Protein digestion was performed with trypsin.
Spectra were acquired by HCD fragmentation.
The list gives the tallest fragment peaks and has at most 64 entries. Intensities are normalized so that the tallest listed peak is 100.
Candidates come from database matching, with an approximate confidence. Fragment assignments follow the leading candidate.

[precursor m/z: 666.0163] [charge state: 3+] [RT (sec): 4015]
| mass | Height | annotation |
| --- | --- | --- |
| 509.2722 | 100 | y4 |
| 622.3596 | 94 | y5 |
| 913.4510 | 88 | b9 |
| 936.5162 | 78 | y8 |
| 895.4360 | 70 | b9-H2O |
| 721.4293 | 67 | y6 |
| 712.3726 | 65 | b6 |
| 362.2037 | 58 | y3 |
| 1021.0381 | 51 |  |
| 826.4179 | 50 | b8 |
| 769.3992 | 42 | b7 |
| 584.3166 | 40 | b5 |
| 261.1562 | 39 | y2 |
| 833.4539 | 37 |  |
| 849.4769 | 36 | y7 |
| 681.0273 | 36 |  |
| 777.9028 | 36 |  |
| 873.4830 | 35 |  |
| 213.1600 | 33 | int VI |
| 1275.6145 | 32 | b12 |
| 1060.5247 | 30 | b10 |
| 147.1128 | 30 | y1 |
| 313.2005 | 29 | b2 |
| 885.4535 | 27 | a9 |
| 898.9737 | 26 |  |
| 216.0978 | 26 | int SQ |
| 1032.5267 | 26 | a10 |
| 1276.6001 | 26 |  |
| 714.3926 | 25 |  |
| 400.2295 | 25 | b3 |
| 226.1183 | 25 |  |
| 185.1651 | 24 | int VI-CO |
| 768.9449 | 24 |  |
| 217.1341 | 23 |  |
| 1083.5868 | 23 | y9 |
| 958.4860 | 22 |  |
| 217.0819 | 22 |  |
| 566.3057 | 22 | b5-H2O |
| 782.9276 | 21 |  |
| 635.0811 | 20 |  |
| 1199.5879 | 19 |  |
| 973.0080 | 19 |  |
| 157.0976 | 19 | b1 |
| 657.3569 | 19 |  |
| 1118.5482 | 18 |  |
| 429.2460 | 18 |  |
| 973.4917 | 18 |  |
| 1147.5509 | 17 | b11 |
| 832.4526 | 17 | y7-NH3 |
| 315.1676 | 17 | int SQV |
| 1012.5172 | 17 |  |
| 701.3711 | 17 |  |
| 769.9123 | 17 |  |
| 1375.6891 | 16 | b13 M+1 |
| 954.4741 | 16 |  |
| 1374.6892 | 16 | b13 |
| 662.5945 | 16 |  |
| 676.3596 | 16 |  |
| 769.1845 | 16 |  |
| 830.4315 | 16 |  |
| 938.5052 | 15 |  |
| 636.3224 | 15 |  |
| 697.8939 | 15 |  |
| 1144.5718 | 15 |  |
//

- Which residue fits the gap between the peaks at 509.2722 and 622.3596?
  The gap amounts to 113.0874; the matching residue is leucine or isoleucine (L/I) at residue mass 113.0841.

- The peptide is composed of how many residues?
  Residue count: 18.

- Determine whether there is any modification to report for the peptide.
  Yes. Mods: carbamylation on the N-terminus.

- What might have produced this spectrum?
  [Carbamyl]-LRSPSQGGSFSQVIFTNK (99%)

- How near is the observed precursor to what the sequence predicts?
  From the calculated m/z, 666.0131, an error of +4.8 ppm follows.

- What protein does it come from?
  Zinc finger protein 397 (ZNF397, Q8NF99), residues 234 to 251.